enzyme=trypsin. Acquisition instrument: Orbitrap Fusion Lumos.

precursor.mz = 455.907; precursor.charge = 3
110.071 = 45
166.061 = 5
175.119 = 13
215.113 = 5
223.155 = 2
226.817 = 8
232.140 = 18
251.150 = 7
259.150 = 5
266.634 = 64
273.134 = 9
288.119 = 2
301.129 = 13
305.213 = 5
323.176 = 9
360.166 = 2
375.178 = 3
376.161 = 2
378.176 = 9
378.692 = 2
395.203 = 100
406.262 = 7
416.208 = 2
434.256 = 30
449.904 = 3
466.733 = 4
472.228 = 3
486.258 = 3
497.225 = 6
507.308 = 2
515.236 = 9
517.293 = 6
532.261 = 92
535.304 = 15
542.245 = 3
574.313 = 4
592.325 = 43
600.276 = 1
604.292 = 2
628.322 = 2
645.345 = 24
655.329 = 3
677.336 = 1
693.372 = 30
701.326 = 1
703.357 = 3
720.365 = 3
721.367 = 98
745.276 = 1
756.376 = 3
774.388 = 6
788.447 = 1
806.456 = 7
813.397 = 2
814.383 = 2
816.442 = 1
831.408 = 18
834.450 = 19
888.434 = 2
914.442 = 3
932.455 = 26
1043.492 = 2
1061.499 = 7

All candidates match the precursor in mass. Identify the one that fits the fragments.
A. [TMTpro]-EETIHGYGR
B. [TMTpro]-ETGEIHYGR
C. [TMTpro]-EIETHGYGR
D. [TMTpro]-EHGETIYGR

B; [TMTpro]-ETGEIHYGR.

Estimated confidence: 0.99
Fragment annotation: 110.07 (H immonium), 175.12 (y1), 215.11 (y2-NH3), 223.16 (internal-IH-CO), 232.14 (y2), 251.15 (internal-IH), 266.63 (y4++), 273.13 (internal-HY-CO), 288.12 (internal-TGE), 301.13 (internal-HY), 305.21 (intact tag), 323.18 (y5++), 378.18 (y3-NH3), 378.69 (y6-H2O++), 395.20 (y3), 406.26 (a1), 416.21 (y7++), 434.26 (b1), 449.90 (p-H2O+++), 466.73 (y8++), 486.26 (b6++), 507.31 (a2), 515.24 (y4-NH3), 517.29 (b2-H2O), 532.26 (y4), 535.30 (b2), 574.31 (b3-H2O), 592.33 (b3), 628.32 (y5-NH3), 645.35 (y5), 693.37 (a4), 703.36 (b4-H2O), 721.37 (b4), 756.38 (y6-H2O), 774.39 (y6), 806.46 (a5), 813.40 (y7-H2O), 814.38 (y7-NH3), 816.44 (b5-H2O), 831.41 (y7), 834.45 (b5), 914.44 (y8-H2O), 932.46 (y8)